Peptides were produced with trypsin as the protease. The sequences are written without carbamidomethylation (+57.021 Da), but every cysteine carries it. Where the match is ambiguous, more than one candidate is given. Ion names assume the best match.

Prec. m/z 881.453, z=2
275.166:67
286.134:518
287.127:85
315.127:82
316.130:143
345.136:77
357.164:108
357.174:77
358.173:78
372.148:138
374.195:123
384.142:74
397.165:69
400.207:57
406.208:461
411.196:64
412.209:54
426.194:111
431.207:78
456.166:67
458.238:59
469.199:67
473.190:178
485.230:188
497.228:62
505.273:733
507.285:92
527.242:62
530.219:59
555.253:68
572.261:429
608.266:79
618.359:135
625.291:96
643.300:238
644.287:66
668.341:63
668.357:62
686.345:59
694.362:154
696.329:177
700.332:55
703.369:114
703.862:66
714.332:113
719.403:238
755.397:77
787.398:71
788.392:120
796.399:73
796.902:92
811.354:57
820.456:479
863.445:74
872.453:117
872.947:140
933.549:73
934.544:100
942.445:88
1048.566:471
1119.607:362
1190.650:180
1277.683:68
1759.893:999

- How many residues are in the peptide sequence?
  It contains 17 residues.

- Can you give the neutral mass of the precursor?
  Computed: 1760.891 Da. Method: (m/z − 1.00728) × 2.

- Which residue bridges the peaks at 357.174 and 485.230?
  The interval measures 128.056 and matches glutamine (Q), residue mass 128.059.

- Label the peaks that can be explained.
  y2 +QK (275.17), y3 +M (406.21), y4 +V (505.27), y5 +I (618.36), y6 +T (719.40), y7 +T (820.46), y8 +I (933.55), y9 +D (1048.57), y10 +A (1119.61), y11 +A (1190.65), y12 +S (1277.68), y13++ +Q (703.37), y15++ +DA (796.40), b3 +GID (286.13), b4 +A (357.17), b5 +Q (485.23), b6 +S (572.26), b7 +A (643.30), b8 +A (714.33), b10 +DI (942.45), y13-H2O++ (694.36), y15-H2O++ (787.40), b7-H2O (625.29), b8-H2O (696.33), b9-H2O (811.35), a8 (686.35), precursor-H2O++ (872.45), precursor-NH3++ (872.95), DAQ internal (315.13), SAAD internal (345.14), AQSA internal (358.17), y15++ isotope (796.90)

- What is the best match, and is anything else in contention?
  GIDAQSAADITTIVMQK
How sure: almost certain, 99%

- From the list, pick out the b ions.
  b3, b4, b5, b6, b7, b8 and b10.